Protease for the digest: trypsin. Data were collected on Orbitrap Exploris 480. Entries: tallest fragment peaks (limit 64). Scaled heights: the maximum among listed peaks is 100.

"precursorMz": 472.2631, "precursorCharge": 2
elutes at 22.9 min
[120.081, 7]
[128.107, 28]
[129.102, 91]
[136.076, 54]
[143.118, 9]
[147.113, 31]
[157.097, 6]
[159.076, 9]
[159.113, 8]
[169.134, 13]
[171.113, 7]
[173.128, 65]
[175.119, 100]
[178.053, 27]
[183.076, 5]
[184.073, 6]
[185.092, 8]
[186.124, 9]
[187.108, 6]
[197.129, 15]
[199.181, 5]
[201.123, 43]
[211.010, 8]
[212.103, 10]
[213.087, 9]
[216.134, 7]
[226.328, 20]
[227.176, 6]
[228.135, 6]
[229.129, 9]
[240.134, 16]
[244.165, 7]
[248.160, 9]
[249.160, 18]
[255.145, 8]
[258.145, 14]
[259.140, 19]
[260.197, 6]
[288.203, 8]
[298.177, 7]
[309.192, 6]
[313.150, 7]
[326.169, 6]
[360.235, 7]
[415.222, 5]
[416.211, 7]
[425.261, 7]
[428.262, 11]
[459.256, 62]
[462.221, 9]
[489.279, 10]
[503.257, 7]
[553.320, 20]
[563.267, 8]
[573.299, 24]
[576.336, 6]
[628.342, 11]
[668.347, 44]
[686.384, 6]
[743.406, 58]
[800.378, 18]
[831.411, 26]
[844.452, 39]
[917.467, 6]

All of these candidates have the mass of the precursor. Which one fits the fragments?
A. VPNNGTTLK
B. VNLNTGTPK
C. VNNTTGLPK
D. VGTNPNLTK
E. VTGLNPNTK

Selected: E, VTGLNPNTK. The b and y ion matches total 4 for A, 3 for B, 3 for C, 6 for D and 9 for E.

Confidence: confident, 99%
Assignments: 147.11 [y1]; 248.16 [y2]; 459.26 [y4]; 573.30 [y5]; 686.38 [y6]; 743.41 [y7]; 844.45 [y8]; 201.12 [b2]; 258.15 [b3]; 129.10 [y1-H2O]; 240.13 [b3-H2O]; 173.13 [a2]; 313.15 [int. PNT]
Further peaks fit a co-eluting peptide: LYDQHIR [z=2] - 175.12 [y1]; 288.20 [y2]; 425.26 [y3]; 553.32 [y4]; 668.35 [y5]; 831.41 [y6]